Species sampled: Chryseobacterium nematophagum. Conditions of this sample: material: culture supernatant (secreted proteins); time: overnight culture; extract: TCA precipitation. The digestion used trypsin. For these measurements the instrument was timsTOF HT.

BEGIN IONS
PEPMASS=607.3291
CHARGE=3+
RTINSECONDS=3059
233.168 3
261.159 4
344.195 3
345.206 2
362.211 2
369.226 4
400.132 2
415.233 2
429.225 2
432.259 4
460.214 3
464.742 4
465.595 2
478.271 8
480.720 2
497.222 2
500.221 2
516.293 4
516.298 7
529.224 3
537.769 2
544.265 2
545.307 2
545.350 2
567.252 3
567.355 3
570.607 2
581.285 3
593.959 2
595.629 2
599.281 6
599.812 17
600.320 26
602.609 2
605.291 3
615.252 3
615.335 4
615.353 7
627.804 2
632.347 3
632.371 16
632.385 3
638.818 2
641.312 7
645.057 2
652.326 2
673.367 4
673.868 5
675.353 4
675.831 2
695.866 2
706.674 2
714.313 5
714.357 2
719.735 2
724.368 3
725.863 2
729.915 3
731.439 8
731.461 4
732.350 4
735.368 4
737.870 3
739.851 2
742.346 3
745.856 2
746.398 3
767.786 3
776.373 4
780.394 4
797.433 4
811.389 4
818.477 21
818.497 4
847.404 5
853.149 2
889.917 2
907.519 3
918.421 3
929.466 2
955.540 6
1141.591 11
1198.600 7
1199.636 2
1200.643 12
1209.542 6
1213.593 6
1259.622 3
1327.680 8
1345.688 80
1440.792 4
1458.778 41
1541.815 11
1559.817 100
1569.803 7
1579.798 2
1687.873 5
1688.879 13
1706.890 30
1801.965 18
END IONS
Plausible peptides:
1. LFTLFGGEHSVSIGSIR: secure, 99%
Molecular formula: C83H130N22O24 | Neutral mass: 1818.965 Da
Peak labels:
y4	432.259
y5	545.350
y6	632.371
y7	731.439
y8	818.477
y9	955.540
y9 2+	478.271
y11	1141.591
y12	1198.600
y12 2+	599.812
y13	1345.688
y14	1458.778
y15	1559.817
y16	1706.890
b2	261.159
b3	362.211
y4-NH3	415.233
y6-NH3	615.353
y13-H2O	1327.680
y15-H2O	1541.815
y16-H2O	1688.879
b3-H2O	344.195
b14-H2O 2+	714.357
a2	233.168